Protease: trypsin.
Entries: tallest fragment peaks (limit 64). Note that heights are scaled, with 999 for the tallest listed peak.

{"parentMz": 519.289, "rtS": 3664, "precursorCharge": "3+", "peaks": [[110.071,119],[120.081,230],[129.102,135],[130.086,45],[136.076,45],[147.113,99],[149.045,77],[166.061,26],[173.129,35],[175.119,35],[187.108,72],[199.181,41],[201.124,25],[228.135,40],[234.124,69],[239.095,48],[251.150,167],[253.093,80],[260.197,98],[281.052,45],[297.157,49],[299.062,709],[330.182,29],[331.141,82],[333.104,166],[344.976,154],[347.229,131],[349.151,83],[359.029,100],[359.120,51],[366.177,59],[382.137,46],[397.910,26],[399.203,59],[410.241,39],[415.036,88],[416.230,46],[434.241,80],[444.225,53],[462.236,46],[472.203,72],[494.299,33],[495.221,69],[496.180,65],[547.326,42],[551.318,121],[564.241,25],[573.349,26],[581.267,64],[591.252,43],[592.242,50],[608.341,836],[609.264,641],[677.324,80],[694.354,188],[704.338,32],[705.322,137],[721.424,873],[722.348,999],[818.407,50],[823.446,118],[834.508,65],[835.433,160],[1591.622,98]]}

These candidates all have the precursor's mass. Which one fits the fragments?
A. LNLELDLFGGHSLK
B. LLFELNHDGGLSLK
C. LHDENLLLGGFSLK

(C)
Matched b and y fragment ions: 4 for A, 4 for B and 14 for C.

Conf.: firm
Fragment annotation: 722.348 -> b6; 721.424 -> y7; 608.341 -> y6; 609.264 -> b5; 120.081 -> imm F; 694.354 -> a6; 251.150 -> b2; 835.433 -> b7; 705.322 -> b6-NH3; 129.102 -> y1-H2O; 347.229 -> y3; 551.318 -> y5; 110.071 -> imm H; 147.113 -> y1; 260.197 -> y2; 349.151 -> int. GGFS; 253.093 -> int. HD; 472.203 -> int. DENL; 495.221 -> b4; 496.180 -> int. HDEN; 834.508 -> y8; 581.267 -> a5; 366.177 -> b3; 359.120 -> int. DEN; 818.407 -> b7-NH3; 592.242 -> b5-NH3; 382.137 -> int. HDE; 130.086 -> y1-NH3; 591.252 -> b5-H2O; 228.135 -> int. NL; 173.129 -> int. SL-CO; 494.299 -> y4; 704.338 -> b6-H2O; 201.124 -> int. SL